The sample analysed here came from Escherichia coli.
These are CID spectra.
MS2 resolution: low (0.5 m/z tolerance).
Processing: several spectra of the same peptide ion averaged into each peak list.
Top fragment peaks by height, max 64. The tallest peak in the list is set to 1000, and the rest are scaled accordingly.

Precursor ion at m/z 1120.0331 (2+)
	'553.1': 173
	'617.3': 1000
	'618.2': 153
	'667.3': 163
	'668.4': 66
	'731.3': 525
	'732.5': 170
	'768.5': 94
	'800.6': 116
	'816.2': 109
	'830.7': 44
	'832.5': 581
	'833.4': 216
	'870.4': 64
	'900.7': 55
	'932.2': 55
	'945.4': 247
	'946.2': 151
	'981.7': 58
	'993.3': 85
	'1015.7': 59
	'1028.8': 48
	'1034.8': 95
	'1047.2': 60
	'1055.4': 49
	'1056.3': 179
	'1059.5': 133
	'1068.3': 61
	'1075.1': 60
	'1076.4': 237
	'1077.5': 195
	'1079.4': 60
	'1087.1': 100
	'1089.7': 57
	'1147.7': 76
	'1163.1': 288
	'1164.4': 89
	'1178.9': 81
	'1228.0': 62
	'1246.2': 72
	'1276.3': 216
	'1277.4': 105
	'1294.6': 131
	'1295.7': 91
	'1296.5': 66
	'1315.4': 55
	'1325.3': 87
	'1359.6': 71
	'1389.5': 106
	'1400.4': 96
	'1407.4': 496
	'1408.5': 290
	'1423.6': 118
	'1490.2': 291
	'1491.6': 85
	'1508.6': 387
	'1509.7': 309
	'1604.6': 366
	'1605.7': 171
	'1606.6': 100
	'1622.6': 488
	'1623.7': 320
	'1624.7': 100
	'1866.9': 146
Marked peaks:
617.3	y5
731.3	y6
832.5	y7
945.4	y8
1423.6	y12
1034.8	y18^2+
816.2	b8
1294.6	b12
1407.4	b13
1508.6	b14
1622.6	b15
1866.9	b17
667.3	b7-H2O
1389.5	b13-H2O
1491.6	b14-NH3
1604.6	b15-H2O
1059.5	b10-NH3 or y9-NH3
1076.4	y9 or b10
618.2	y5 iso1
833.4	y7 iso1
1295.7	b12 iso1
1408.5	b13 iso1
1509.7	b14 iso1
1623.7	b15 iso1
Hits:
1. AVITATQMMESMITNPM(ox)PTR (prob. 90%)
Modifications: oxidation on M17
Chemical formula: C92H159N25O31S4
Matched intensity: 62%
Protein match: Pyruvate kinase II (pykA, P21599)
Order not fixed by the main ion series: A1-V2, I3-M8, M9-M12, P16-M17, P18-R20